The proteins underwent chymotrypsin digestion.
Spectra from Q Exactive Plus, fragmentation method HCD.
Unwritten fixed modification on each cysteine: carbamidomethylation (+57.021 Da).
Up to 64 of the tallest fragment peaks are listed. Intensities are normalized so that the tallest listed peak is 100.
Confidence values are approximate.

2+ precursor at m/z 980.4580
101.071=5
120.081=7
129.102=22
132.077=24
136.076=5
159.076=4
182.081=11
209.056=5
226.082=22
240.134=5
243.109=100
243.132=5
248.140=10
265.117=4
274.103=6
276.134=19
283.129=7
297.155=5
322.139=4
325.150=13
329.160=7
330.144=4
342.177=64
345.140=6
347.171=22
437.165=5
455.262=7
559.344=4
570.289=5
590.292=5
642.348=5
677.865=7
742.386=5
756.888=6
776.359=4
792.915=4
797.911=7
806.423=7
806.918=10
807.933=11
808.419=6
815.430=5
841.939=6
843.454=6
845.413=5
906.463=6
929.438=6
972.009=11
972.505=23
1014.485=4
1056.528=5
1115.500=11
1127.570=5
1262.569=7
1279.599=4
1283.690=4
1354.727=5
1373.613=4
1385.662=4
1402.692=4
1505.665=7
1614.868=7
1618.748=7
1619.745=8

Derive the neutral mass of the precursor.
The m/z less the proton mass (1.00728), all multiplied by 2, is 1958.901 Da.

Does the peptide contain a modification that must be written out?
Nope.

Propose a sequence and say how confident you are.
NQVLDQFGEKFQADGTY - very strong

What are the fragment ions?
- 182.081: y1
- 283.129: y2
- 929.438: y8
- 1115.500: y10
- 1262.569: y11
- 1505.665: y13
- 1618.748: y14
- 243.109: b2
- 342.177: b3
- 455.262: b4
- 570.289: b5
- 845.413: b7
- 265.117: y2-H2O
- 322.139: y3-H2O
- 437.165: y4-H2O
- 1373.613: y12-NH3
- 226.082: b2-NH3
- 325.150: b3-NH3
- 159.076: internal GT
- 248.140: internal QF-CO
- 274.103: internal DGT
- 276.134: internal QF
- 345.140: internal ADGT
- 347.171: internal FQA
- 101.071: immonium Q
- 120.081: immonium F
- 136.076: immonium Y
- 1619.745: y14 13C

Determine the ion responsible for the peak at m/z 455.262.
m/z 455.262 is identified as b4, representing the first 4 residues (NQVL), charge 1+.